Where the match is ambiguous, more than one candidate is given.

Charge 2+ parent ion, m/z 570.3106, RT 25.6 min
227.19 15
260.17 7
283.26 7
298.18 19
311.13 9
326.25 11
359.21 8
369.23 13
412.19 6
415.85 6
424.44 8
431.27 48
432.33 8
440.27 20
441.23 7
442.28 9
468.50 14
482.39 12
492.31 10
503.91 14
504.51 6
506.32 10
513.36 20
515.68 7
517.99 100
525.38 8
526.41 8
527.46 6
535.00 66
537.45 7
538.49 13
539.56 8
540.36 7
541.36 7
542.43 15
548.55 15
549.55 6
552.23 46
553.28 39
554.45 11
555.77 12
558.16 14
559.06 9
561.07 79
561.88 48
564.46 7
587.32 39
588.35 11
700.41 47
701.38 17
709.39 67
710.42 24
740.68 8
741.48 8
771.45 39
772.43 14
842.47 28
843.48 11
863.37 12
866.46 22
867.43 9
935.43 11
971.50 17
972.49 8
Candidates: {"APEAALRPEVS": "highly likely, 90%"}
Modifications: none
Elemental formula: C49H82N14O17
Matched intensity: 58%
Cleavages seen: 9 of 10
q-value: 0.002
Termini: one end was not made by the enzyme
Assignments: 298.18 b3; 369.23 b4; 412.19 a5; 431.27 y4; 432.33 y4 isotope; 440.27 b5; 441.23 b5 isotope; 517.99 b10^2; 525.38 a6; 535.00 y10^2; 561.07 precursor-H2O^2; 587.32 y5; 588.35 y5 isotope; 700.41 y6; 701.38 y6 isotope; 709.39 b7; 710.42 b7 isotope; 771.45 y7; 772.43 y7 isotope; 842.47 y8; 843.48 y8 isotope; 935.43 b9; 971.50 y9; 972.49 y9 isotope

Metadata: Experimental condition: run type: standard; material: synthetic tryptic peptide pool. Instrument: Orbitrap Fusion ETD (fragmentation by CID). Fragment tolerance: 0.5 m/z. Origin: chemical peptide synthesis.